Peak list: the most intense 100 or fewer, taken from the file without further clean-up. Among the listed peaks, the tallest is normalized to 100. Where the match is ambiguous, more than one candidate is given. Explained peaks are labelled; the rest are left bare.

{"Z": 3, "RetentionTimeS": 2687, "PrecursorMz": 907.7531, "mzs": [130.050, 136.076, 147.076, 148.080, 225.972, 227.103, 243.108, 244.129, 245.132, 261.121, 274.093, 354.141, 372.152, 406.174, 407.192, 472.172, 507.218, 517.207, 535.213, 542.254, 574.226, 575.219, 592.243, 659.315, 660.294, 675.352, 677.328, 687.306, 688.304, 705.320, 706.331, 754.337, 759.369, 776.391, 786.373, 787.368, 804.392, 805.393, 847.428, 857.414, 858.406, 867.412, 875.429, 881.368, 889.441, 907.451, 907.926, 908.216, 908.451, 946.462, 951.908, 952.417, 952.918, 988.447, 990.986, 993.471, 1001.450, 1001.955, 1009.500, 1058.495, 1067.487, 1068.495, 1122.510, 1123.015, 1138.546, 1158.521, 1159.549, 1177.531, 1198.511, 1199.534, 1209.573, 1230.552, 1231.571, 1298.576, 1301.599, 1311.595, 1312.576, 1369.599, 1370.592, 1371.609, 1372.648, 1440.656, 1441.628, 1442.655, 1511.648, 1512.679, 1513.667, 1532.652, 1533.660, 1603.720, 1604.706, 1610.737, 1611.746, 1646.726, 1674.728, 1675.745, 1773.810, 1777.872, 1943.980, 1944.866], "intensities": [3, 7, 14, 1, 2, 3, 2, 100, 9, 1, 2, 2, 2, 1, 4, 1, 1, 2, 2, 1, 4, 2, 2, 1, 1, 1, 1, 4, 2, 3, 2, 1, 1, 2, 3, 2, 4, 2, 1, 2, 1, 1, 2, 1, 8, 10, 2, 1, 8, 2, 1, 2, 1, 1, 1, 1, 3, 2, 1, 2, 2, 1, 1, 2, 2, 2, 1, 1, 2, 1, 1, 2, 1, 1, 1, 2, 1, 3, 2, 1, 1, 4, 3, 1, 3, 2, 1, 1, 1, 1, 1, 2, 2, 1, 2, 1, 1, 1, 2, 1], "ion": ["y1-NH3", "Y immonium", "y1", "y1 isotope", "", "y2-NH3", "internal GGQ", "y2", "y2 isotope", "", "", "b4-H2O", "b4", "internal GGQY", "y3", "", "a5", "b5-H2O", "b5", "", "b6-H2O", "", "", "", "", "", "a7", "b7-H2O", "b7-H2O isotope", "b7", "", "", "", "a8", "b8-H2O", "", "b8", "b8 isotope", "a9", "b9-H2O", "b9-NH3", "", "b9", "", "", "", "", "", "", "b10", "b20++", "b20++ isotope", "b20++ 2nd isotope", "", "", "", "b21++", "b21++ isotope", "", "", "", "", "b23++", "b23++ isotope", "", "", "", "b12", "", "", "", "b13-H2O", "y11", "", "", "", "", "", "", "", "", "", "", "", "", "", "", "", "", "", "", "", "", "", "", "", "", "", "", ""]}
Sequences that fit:
1) EGGQYGLVAAC(+57.02)AAGGQGHAM(+15.99)VIEAYPQ (99%)
Modifications: carbamidomethylation on C11 and oxidation on M20 | Formula: C116H177N33O39S2 | Calculated monoisotopic mass: 2720.2323 Da | Neutral mass: 2720.237 Da | Order taken from the database: E1-Q4, G6-L7, C11-A12, A13-Q16, G17-M20, I22-E23

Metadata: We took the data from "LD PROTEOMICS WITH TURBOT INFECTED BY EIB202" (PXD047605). The material is from Scophthalmus maximus. Sample details: material: liver lipid droplets; time: 48 hours post-injection; treatment: PBS injection (control). Digested with trypsin. Data were collected with HCD fragmentation on Q Exactive HF.